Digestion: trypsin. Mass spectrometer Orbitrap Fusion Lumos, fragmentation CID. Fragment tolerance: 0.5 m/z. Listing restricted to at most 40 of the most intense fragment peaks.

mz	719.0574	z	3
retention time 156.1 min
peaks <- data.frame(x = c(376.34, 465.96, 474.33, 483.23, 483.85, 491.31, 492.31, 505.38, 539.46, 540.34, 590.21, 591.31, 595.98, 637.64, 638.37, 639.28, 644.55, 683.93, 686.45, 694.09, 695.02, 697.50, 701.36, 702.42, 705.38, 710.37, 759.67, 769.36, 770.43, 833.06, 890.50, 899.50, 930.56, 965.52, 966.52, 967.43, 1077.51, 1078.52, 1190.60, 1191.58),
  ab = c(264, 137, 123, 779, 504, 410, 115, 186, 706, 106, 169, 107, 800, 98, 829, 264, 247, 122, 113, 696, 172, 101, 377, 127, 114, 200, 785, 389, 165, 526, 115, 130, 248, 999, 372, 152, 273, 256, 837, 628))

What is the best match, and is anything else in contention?
[TMT6plex]-M[Oxidation]LPVDEFLPVMFDK[TMT6plex]
How sure: 99%
Other contenders: nothing close

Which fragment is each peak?
376.34 (y1+) | 465.96 (b6++) | 474.33 (y2-NH3+ or y6-H2O++) | 483.23 (y6++) | 491.31 (y2+) | 492.31 (y2+ isotope) | 539.46 (b7++) | 595.98 (b8++) | 638.37 (y3+) | 639.28 (y3+ isotope) | 644.55 (b9++) | 686.45 (b4+) | 694.09 (b10++) | 759.67 (b11++) | 769.36 (y4+) | 770.43 (y4+ isotope) | 833.06 (b12++) | 930.56 (b6+) | 965.52 (y6+) | 966.52 (y6+ isotope) | 1077.51 (b7+) | 1190.60 (b8+) | 1191.58 (b8+ isotope)